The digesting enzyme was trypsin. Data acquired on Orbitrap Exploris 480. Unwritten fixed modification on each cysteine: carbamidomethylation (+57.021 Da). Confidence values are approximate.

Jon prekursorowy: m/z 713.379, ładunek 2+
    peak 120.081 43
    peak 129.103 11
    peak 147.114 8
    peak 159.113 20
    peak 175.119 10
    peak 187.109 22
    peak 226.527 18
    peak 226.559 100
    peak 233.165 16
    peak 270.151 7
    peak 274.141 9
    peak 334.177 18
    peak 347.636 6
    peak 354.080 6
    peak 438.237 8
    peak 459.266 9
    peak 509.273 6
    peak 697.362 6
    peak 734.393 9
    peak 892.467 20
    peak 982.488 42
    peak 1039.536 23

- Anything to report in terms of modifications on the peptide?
  No, nothing to report.

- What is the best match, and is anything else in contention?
  SSVIFSAFQGQVR - 98%

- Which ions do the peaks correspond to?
  - 120.081: imm F
- 175.119: y1
- 274.141: b3
- 459.266: y4
- 734.393: y6
- 892.467: y8
- 1039.536: y9

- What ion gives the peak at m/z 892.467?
  mz=892.467; ion=y8; description=the last 8 residues (SAFQGQVR), charge 1+

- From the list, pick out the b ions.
  b3.

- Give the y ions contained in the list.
  y1, y4, y6, y8 and y9.